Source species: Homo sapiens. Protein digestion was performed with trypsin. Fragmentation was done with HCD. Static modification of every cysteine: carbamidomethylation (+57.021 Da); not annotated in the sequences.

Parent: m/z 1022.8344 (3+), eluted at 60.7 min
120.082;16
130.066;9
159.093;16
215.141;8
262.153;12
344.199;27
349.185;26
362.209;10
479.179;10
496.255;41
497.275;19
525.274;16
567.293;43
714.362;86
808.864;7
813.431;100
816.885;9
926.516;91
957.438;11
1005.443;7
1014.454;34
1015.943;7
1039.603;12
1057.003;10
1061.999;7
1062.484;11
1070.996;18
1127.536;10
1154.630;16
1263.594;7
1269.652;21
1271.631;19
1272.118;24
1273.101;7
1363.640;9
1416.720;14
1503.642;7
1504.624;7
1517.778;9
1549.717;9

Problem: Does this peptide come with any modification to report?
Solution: None to report.

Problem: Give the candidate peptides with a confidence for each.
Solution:
#1 LTFYPPHQDYTWTFDDIIVFAFSSR: confident, 99%

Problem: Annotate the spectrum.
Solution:
120.082  imm(F)
159.093  imm(W)
215.141  b2
262.153  y2
344.199  b3-H2O
349.185  y3
362.209  b3
479.179  TFDD internal
496.255  y4
525.274  b4
567.293  y5
714.362  y6
813.431  y7
816.885  b13-H2O²⁺
926.516  y8
1005.443  b16-H2O²⁺
1014.454  b16²⁺
1039.603  y9
1062.484  b17-NH3²⁺
1070.996  b17²⁺
1127.536  b18²⁺
1154.630  y10
1269.652  y11
1363.640  b11
1416.720  y12
1517.778  y13
1549.717  b12

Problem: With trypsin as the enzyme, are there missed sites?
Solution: Zero.

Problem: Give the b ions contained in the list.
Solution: b2, b3, b4, b11, b12, b16, b17 and b18.

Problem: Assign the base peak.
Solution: m/z 813.431 is assigned as y7, that is, the last 7 residues (VFAFSSR), charge 1+.